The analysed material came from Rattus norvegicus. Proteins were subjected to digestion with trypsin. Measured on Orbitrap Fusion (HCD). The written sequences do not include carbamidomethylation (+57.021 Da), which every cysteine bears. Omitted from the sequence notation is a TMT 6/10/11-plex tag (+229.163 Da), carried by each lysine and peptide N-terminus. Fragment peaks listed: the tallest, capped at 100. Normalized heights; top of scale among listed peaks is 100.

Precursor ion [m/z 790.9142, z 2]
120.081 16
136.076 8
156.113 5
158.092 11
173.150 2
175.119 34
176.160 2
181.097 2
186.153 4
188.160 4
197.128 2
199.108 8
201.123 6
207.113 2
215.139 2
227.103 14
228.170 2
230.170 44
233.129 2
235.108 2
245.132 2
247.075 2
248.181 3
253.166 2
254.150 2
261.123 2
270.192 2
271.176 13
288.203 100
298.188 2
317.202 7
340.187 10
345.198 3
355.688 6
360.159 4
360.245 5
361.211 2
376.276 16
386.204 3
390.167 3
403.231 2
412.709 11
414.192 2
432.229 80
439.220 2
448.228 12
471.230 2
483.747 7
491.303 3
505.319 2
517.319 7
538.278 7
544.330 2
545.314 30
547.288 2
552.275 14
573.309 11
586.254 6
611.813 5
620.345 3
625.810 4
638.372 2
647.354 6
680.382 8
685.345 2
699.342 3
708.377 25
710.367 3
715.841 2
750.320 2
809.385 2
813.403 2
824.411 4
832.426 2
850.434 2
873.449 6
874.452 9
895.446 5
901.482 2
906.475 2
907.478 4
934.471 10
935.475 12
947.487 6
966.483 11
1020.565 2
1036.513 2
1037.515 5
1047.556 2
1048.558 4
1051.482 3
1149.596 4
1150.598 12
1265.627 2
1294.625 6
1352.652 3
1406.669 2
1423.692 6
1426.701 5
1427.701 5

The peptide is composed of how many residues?
Length: 11 residues.

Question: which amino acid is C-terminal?
Arginine, i.e. R.

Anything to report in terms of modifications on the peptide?
No.

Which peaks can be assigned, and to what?
m/z 288.203: y2
m/z 432.229: b2
m/z 230.170: intact tag
m/z 175.119: y1
m/z 545.314: b3
m/z 708.377: b4
m/z 227.103: internal PE
m/z 271.176: y2-NH3
m/z 158.092: y1-NH3
m/z 340.187: internal PEL
m/z 934.471: b6
m/z 680.382: a4
m/z 199.108: internal PE-CO
m/z 136.076: imm(Y)
m/z 517.319: a3
m/z 317.202: b1
m/z 586.254: internal PELMD
m/z 873.449: y7
m/z 647.354: y5
m/z 360.159: internal LMD
m/z 1149.596: y9
m/z 699.342: internal PELMDL
m/z 386.204: y3-NH3
m/z 390.167: internal YPE
m/z 270.192: y2-H2O
m/z 245.132: internal LM
m/z 261.123: internal YP
m/z 403.231: y3
m/z 906.475: a6
m/z 1047.556: b7
m/z 247.075: internal MD
m/z 1036.513: y8
m/z 471.230: internal PELM
m/z 233.129: internal YP-CO

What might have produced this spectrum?
SDIYPELMDLR
Probability: 99%

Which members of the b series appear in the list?
b1, b2, b3, b4, b6 and b7.